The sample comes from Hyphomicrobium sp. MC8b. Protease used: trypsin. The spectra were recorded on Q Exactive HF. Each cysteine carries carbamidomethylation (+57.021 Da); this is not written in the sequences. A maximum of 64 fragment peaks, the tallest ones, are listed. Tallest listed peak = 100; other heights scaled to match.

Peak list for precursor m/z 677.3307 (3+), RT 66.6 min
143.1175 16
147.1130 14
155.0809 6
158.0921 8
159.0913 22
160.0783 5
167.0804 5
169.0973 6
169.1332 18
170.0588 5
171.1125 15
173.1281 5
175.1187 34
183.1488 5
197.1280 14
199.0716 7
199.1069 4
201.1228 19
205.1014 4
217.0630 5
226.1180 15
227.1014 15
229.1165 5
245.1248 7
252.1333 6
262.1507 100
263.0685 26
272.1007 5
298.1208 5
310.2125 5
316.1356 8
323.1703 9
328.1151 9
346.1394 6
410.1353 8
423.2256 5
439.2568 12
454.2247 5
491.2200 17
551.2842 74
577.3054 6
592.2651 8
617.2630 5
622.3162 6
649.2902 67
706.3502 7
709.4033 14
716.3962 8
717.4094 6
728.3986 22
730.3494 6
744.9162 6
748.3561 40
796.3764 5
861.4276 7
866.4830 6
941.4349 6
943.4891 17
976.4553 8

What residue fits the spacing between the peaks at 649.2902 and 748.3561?
Between the peaks lies a gap of 99.0659, matching valine (V), for which the residue mass is 99.0684.

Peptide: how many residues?
21 residues long.

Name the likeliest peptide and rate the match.
MTTVDAPPGAIDIVGTGGDSR
Reliability: near certain, 99%
Competing matches: none close

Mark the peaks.
  155.0809 int(PG)
  158.0921 y1-NH3
  169.0973 int(AP)
  173.1281 int(TV-CO)
  175.1187 y1
  201.1228 int(TV)
  205.1014 a2
  226.1180 int(PGA)
  229.1165 int(ID)
  245.1248 y2-NH3
  252.1333 int(PPG)
  262.1507 y2
  316.1356 b3-H2O
  323.1703 int(APPG)
  454.2247 int(PGAID)
  491.2200 y5
  551.2842 int(PPGAID)
  592.2651 y6
  649.2902 y7
  706.3502 y15 2+
  730.3494 y8-H2O
  748.3561 y8
  861.4276 y9
  941.4349 b10
  976.4553 y10

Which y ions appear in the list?
y1, y2, y5, y6, y7, y8, y9, y10 and y15.

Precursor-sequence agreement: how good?
The deviation from the calculated m/z of 677.3335 is -4.1 ppm.